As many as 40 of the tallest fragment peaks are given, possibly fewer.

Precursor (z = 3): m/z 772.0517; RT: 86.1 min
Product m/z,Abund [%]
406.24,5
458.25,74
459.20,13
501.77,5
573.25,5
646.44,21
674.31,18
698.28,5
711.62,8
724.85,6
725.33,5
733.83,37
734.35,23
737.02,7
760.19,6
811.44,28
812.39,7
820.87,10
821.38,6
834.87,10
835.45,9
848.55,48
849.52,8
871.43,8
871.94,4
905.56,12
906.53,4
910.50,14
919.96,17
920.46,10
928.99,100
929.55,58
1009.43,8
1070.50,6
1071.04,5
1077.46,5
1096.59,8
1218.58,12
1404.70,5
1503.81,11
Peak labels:
458.25: y3
573.25: y4
674.31: y5
811.44: y6
406.24: y6²⁺
910.50: y7
1096.59: y8
733.83: y12²⁺
834.87: y14²⁺
646.44: b3
848.55: b5
905.56: b6
501.77: b7²⁺
1218.58: b9
1404.70: b10
1503.81: b11
820.87: b12²⁺
871.43: b13²⁺
928.99: b14²⁺
1070.50: b16²⁺
724.85: y12-H2O²⁺
919.96: b14-H2O²⁺
459.20: y3+i
812.39: y6+i
849.52: b5+i
906.53: b6+i
Match: [+304.2071]-LLDSDGPSEWVHTDPWR
Conf.: high, 99%
Modifications: a TMTpro tag on the N-terminus | Chemical formula: C98[13C]7H153N25[15N]2O32 | Calculated mass: 2313.1351 Da | Bonds covered: 11 of 16 | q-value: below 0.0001 | Protein match: Cytokinin riboside 5'-monophosphate phosphoribohydrolase (KY5_5246, A0A291QFL1) | Position in protein: 34-50 | Organism: Streptomyces formicae | Neutral mass: 2313.133 Da | Order not shown by the fragments: L1-D3, S4-D5, S8-E9, P15-W16

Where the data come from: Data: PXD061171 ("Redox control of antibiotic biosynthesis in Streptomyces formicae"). The sample under study is from Streptomyces formicae. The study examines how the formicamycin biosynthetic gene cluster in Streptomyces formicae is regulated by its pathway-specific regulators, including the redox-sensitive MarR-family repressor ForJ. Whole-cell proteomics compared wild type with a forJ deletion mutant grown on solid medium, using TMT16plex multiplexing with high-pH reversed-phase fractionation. The sample: material: whole-cell biomass; medium: SFM agar; time: 5 days growth. enzyme=trypsin. Fragmentation was carried out by CID, with Orbitrap Eclipse as the instrument. Fragment masses are of low resolution, good to about 0.5 m/z.